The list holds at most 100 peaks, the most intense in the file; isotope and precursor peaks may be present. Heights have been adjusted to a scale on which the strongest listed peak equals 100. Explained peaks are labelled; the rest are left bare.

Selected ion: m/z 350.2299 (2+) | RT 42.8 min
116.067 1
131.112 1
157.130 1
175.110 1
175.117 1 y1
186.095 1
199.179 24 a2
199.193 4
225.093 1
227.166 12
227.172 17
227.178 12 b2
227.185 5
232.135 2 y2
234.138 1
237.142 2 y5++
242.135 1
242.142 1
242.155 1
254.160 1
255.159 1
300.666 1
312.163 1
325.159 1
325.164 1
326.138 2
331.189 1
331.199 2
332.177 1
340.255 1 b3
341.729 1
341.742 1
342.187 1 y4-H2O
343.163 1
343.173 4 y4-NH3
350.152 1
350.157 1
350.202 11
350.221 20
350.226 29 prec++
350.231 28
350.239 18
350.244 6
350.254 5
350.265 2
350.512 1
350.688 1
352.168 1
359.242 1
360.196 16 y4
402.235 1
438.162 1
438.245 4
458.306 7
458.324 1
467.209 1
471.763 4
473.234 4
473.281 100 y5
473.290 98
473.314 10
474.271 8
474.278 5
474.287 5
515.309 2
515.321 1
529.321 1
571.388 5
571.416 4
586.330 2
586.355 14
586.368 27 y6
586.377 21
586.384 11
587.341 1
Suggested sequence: ILLAGGR
Certainty: 0.25
Competing matches: LLLAGGR, 0.25; LILAGGR, 0.25
Mass alone cannot separate the I and L versions.

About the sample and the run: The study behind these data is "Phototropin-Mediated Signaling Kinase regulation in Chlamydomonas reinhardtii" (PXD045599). The sample was sourced from Chlamydomonas reinhardtii. Protease: trypsin. Instrument = TripleTOF 5600.